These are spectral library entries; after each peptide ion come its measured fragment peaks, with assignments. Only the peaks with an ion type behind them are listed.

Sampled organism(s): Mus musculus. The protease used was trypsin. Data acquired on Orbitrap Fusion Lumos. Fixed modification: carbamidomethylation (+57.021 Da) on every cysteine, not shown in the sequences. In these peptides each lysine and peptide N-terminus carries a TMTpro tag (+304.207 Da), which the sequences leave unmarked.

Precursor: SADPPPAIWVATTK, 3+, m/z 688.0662
159.091 308 imm(W)
305.214 151 cleaved tag
451.319 558 y1
476.285 90 int(PPPAI)
552.367 161 y2
578.310 999 b3
653.414 185 y3
675.362 505 b4
724.451 285 y4
772.415 353 b5
869.468 220 b6
940.504 297 b7
1053.588 184 b8
Estimated probability: 0.99

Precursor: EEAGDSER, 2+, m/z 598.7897
112.087 49 imm(R-NH3)
158.092 113 y1-NH3
175.119 635 y1
189.087 49 int(SE-CO)
217.082 76 int(SE)
287.136 42 y2-NH3
304.161 66 y2
305.214 36 cleaved tag
373.182 39 y3-H2O
374.167 51 y3-NH3
391.193 999 y3
406.261 36 a1
434.257 127 b1
489.194 62 y4-NH3
506.220 35 y4
535.304 40 a2
563.241 51 y5
563.299 134 b2
634.278 306 y6
634.336 68 b3
691.357 58 b4
763.320 181 y7
806.384 251 b5
893.415 64 b6
1196.570 618 prec
Estimated probability: 0.99